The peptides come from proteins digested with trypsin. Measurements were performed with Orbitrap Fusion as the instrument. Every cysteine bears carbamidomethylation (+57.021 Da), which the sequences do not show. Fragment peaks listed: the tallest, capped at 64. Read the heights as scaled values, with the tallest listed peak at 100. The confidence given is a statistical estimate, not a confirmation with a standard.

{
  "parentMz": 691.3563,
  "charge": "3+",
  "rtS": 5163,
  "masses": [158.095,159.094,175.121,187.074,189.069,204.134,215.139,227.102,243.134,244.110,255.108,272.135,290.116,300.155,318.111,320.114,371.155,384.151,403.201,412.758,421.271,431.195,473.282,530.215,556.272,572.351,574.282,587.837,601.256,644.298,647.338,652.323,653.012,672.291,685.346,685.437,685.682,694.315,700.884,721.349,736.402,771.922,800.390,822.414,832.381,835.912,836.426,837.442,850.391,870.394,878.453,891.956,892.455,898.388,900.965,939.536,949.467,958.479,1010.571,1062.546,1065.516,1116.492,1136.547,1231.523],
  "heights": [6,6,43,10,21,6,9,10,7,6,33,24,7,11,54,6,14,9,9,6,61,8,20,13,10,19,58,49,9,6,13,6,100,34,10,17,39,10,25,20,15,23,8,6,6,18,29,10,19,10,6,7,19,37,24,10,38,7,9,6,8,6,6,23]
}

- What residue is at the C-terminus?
  Arginine (R)

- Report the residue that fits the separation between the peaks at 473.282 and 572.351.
  The peaks are 99.069 apart, matching valine (V) with residue mass 99.068.

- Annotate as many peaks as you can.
  653.012 [y17+++], 421.271 [y7++], 587.837 [y10++], 175.121 [y1], 685.682 [parent-NH3+++], 949.467 [b17++], 898.388 [b8], 672.291 [b6], 255.108 [b2-NH3], 700.884 [y12++], 272.135 [b2], 900.965 [y16++], 771.922 [y14++], 1231.523 [b11], 473.282 [y4], 572.351 [y5], 892.455 [b16++], 835.912 [b15++], 685.437 [y6], 736.402 [y13++], 530.215 [b4], 694.315 [b12++], 227.102 [int PE], 685.346 [parent-H2O+++], 939.536 [y8-NH3], 870.394 [a8], 601.256 [b5], 1010.571 [y9-NH3], 384.151 [b3-NH3], 800.390 [b14++], 891.956 [y16-H2O++], 412.758 [y7-NH3++], 158.095 [y1-NH3], 1116.492 [b10], 644.298 [a6]

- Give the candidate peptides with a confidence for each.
  DREEAAPEFADRLVAINR
Match probability: 0.99
Likely co-fragmented peptide: MGEIVEFPGTDGK (2+, m/z 690.33): 189.069 [b2], 204.134 [y2], 318.111 [b3], 431.195 [b4], 574.282 [y6], 721.349 [y7], 850.391 [y8], 1062.546 [y10]